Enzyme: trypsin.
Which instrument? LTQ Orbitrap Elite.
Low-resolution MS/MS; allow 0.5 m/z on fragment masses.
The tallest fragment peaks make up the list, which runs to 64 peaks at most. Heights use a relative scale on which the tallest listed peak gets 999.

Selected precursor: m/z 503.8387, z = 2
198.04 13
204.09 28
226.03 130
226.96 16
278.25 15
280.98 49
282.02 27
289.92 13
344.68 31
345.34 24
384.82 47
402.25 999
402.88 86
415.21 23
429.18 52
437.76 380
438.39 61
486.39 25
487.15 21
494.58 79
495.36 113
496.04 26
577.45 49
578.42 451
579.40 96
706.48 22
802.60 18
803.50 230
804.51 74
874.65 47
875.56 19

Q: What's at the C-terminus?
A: Residue: arginine (R).

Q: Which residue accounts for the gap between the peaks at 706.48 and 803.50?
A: Between the peaks lies a gap of 97.02, matching proline (P), for which the residue mass is 97.05.

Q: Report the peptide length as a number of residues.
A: 9 residues long.

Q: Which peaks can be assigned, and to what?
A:
278.25 → y2 +PR[Label:13C(6)]
578.42 → y5 +PAK[Label:2H(4)]
706.48 → y6 +Q
803.50 → y7 +P
402.25 → y7 2+
874.65 → y8 +A
437.76 → y8 2+
204.09 → b2 +K[Label:2H(4)]A
429.18 → b4 +PQ
804.51 → y7 iso1
875.56 → y8 iso1

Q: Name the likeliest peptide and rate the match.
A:
  K[Label:2H(4)]APQPAK[Label:2H(4)]PR[Label:13C(6)] | 99%